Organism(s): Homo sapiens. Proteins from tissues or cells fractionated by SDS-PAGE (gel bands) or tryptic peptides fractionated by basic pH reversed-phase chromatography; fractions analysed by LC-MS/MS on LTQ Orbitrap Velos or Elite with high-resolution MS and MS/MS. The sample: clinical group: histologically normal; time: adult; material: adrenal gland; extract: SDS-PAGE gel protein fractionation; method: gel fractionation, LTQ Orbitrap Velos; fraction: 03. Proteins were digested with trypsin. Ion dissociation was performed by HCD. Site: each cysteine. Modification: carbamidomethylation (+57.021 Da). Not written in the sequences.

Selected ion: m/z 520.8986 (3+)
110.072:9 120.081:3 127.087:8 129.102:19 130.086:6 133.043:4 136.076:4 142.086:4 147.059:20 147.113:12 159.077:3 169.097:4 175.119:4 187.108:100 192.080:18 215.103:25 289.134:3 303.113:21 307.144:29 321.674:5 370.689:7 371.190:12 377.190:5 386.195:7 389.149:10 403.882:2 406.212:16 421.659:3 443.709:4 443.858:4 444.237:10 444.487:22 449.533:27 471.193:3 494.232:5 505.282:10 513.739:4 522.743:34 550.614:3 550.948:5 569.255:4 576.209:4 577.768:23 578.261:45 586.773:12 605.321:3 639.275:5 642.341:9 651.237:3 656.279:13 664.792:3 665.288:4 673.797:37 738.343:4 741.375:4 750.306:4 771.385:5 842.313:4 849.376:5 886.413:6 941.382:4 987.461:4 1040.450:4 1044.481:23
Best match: [Carbamyl]-DVMQGTDEHVVCK (high)
Modifications: carbamylation on the N-terminus
Molecular formula: C62H101N19O24S2
Monoisotopic mass: 1559.6708 Da
Precursor error: +2.0 ppm
Cleavages seen: 10 of 12
Organism: Homo sapiens
Measured neutral mass: 1559.674 Da
Assigned peaks:
* 147.113 = y1
* 307.144 = y2
* 406.212 = y3
* 505.282 = y4
* 642.341 = y5
* 321.674 = y5^2
* 771.385 = y6
* 386.195 = y6^2
* 886.413 = y7
* 443.709 = y7^2
* 987.461 = y8
* 494.232 = y8^2
* 1044.481 = y9
* 522.743 = y9^2
* 586.773 = y10^2
* 389.149 = b3
* 129.102 = y1-H2O
* 130.086 = y1-NH3
* 289.134 = y2-H2O
* 377.190 = y6-H2O^2
* 513.739 = y9-H2O^2
* 577.768 = y10-H2O^2
* 578.261 = y10-NH3^2
* 110.072 = immonium H
* 133.043 = immonium C(cam)